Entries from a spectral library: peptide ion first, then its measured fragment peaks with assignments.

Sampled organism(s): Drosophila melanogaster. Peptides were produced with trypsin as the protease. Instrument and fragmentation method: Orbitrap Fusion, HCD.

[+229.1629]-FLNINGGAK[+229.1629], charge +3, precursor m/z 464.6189
[
137.035 / 18
149.027 / 17
155.118 / 21
159.092 / 77
166.053 / 102
172.072 / 34 internal NG
175.087 / 51
176.160 / 16
183.113 / 53
194.056 / 43
201.124 / 15
224.160 / 19 y2++
228.134 / 23 internal LN
230.170 / 364 cleaved tag
248.181 / 42
301.244 / 17
312.171 / 65
315.259 / 52
329.239 / 41
336.718 / 49
343.254 / 102
349.244 / 103 a1+
359.249 / 16 y1-NH3+
361.025 / 35
376.276 / 602 y1+
377.239 / 466 b1+
399.739 / 61
413.737 / 20
426.292 / 46
436.248 / 43
444.761 / 19
447.313 / 310 y2+
462.328 / 70 a2+
474.295 / 15
485.329 / 30
490.292 / 89
490.323 / 456 b2+
495.313 / 19
504.335 / 172 y3+
507.350 / 30
513.323 / 54
540.336 / 49
549.327 / 51
559.312 / 23
559.344 / 30
561.328 / 16
561.356 / 322 y4+
566.350 / 20
571.341 / 30
576.371 / 147 a3+
577.322 / 95
603.363 / 16
604.366 / 1000 b3+
640.362 / 53
658.373 / 159 y5-NH3+
671.408 / 42
675.399 / 113 y5+
686.367 / 23
689.455 / 76 a4+
717.450 / 119 b4+
734.477 / 39
735.408 / 29
900.515 / 32
928.510 / 38 b7-NH3+
]
Assignment confidence: 99%

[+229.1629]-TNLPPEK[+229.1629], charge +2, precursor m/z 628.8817
[
120.081 / 20
173.150 / 33
175.119 / 58
175.156 / 26
176.160 / 41
186.153 / 26
188.160 / 33
230.170 / 553 cleaved tag
248.181 / 67
273.212 / 26
287.192 / 26
301.207 / 22
301.244 / 31
303.223 / 52 a1+
304.161 / 38
324.155 / 20 internal PPE
329.239 / 20
331.218 / 130 b1+
342.166 / 20
350.215 / 43 y4++
376.276 / 265 y1+
401.234 / 28
417.266 / 69 a2+
427.250 / 40 b2-H2O+
445.261 / 473 b2+
457.297 / 26
459.313 / 45
463.308 / 21
491.303 / 28
492.265 / 50
505.318 / 51 y2+
530.350 / 411 a3+
540.335 / 22 b3-H2O+
541.298 / 44
542.297 / 56
544.306 / 63
558.345 / 424 b3+
560.361 / 20
576.216 / 26
576.301 / 29
596.832 / 20
597.332 / 301
602.371 / 280 y3+
619.879 / 28 precursor-H2O++
620.373 / 49 precursor-NH3++
655.399 / 35 b4+
681.413 / 20 y4-H2O+
698.422 / 21
699.424 / 1000 y4+
702.399 / 26
707.356 / 21
725.414 / 20
735.352 / 54
789.413 / 42
812.508 / 71 y5+
881.494 / 39 b6+
926.552 / 48 y6+
1027.599 / 46
1035.530 / 27
1036.530 / 49
1038.539 / 54
1098.636 / 74
1099.635 / 129
1101.643 / 140
]
Assignment confidence: 90%

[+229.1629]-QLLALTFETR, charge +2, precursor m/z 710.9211
[
120.081 / 207 imm(F)
158.093 / 164 y1-NH3+
175.119 / 591 y1+
176.160 / 74
188.160 / 84
197.129 / 95
211.072 / 65
229.082 / 150
230.171 / 752 cleaved tag
245.077 / 137
247.197 / 83
249.124 / 77 internal TF
259.140 / 201 y2-NH3+
276.167 / 1000 y2+
298.213 / 65 internal LLA
315.167 / 66
322.104 / 123
330.234 / 378 a1+
340.114 / 446
358.229 / 932 b1+
370.172 / 61
373.136 / 86
376.276 / 153
389.251 / 78
435.287 / 63
443.319 / 144 a2+
447.314 / 198
471.314 / 631 b2+
490.299 / 156
537.270 / 232
552.279 / 73 y4+
556.403 / 74 a3+
560.398 / 65
584.398 / 571 b3+
600.357 / 71
621.340 / 239
653.327 / 118 y5+
655.435 / 792 b4+
674.441 / 114
688.910 / 120
701.918 / 70 precursor-H2O++
702.412 / 110 precursor-NH3++
729.400 / 136
734.424 / 117
766.411 / 139 y6+
768.520 / 447 b5+
800.437 / 60
821.457 / 200
825.541 / 60
837.448 / 320 y7+
851.557 / 224 b6-H2O+
869.568 / 318 b6+
918.473 / 83
935.500 / 385
944.491 / 106
950.533 / 331 y8+
998.626 / 91 b7-H2O+
1048.585 / 178
1063.617 / 421 y9+
1073.534 / 180
1145.680 / 139 b8+
1191.676 / 154
1262.713 / 301
1263.713 / 697
]
Assignment confidence: 99%

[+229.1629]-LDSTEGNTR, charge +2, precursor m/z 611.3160
[
144.077 / 51 internal GN-CO
158.093 / 208 y1-NH3+
171.077 / 33
172.072 / 36 internal GN
173.150 / 35
175.119 / 556 y1+
176.160 / 48
186.153 / 57
188.160 / 79
216.098 / 45 internal NT
230.170 / 1000 cleaved tag
241.130 / 57
259.140 / 227 y2-NH3+
273.120 / 42 internal GNT
276.167 / 136 y2+
283.104 / 27
305.674 / 45
315.260 / 293 a1+
338.147 / 27
343.255 / 306 b1+
355.173 / 33
356.157 / 74
360.281 / 42
373.184 / 137 y3-NH3+
379.201 / 38
384.152 / 27
386.297 / 55
390.210 / 34 y3+
395.168 / 49
412.195 / 41
413.179 / 70
430.205 / 71 y4-NH3+
447.232 / 684 y4+
458.282 / 787 b2+
517.320 / 42 a3+
527.304 / 28 b3-H2O+
545.315 / 185 b3+
576.276 / 80 y5+
580.300 / 40
589.306 / 208
602.315 / 161 precursor-H2O++
602.338 / 35
618.367 / 91 a4+
628.352 / 97 b4-H2O+
646.363 / 257 b4+
677.324 / 78 y6+
720.330 / 57
746.346 / 43 y7-H2O+
747.411 / 123 a5+
757.396 / 35 b5-H2O+
764.356 / 784 y7+
775.406 / 307 b5+
832.428 / 217 b6+
849.455 / 36
862.356 / 33 y8-NH3+
879.384 / 256 y8+
918.477 / 50 a7+
946.472 / 161 b7+
992.469 / 96
1046.484 / 42
1049.491 / 42
1063.507 / 163
1064.505 / 347
1066.513 / 345
]
Assignment confidence: 99%